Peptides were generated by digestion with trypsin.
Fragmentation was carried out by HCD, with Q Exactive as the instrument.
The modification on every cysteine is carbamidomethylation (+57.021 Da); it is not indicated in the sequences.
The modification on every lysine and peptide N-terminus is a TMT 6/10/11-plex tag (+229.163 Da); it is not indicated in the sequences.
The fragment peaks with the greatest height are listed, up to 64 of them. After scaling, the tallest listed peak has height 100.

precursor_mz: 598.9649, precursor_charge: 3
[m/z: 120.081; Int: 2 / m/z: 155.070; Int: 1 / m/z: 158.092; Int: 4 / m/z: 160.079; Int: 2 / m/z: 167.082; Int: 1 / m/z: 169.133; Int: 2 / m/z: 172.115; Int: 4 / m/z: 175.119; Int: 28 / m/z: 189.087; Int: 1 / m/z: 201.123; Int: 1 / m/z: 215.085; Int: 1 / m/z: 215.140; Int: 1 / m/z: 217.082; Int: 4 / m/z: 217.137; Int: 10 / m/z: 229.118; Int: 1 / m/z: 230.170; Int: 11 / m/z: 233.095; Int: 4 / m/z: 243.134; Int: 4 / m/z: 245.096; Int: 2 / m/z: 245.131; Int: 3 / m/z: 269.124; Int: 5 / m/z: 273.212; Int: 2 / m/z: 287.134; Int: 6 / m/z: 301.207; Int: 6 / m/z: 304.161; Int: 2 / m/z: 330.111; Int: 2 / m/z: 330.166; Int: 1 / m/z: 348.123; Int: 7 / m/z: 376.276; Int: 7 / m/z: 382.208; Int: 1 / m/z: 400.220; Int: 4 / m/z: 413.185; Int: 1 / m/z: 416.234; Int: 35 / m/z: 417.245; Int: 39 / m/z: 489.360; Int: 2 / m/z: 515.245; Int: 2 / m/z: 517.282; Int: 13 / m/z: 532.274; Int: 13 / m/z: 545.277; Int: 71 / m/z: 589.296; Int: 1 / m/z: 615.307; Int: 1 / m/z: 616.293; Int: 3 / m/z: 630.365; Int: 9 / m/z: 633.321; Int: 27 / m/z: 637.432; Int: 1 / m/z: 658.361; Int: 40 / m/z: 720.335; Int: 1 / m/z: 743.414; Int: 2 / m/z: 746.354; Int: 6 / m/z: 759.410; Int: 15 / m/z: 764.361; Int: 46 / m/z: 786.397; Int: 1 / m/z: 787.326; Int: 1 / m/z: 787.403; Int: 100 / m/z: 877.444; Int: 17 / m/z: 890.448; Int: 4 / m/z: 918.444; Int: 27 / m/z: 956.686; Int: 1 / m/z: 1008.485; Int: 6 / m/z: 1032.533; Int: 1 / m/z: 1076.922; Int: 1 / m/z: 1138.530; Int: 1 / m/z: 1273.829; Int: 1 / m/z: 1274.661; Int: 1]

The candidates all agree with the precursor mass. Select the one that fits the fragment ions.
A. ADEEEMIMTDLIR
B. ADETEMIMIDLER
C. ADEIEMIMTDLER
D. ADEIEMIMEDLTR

Selected: C, ADEIEMIMTDLER.

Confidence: 99%
What each peak is:
b5+	787.40
b3+	545.28
y6+	764.36
b4+	658.36
y3+	417.25
b2+	416.23
y1+	175.12
y5+	633.32
b6+	918.44
y7+	877.44
a5+	759.41
y4+	532.27
a3+	517.28
tag ion	230.17
internal MI-CO	217.14
a4+	630.37
internal MTD	348.12
y6-H2O+	746.35
y8+	1008.49
b1+	301.21
y2-NH3+	287.13
y1-NH3+	158.09
internal TD	217.08
internal EI	243.13
internal MT	233.10
y3-NH3+	400.22
a6+	890.45
internal MI	245.13
y5-NH3+	616.29
y4-NH3+	515.25
y2+	304.16
internal MTD-H2O	330.11
a1+	273.21
y5-H2O+	615.31
internal DL	229.12
internal TD-CO	189.09
internal MT-H2O	215.09
internal EI-CO	215.14
internal DL-CO	201.12
internal TDL	330.17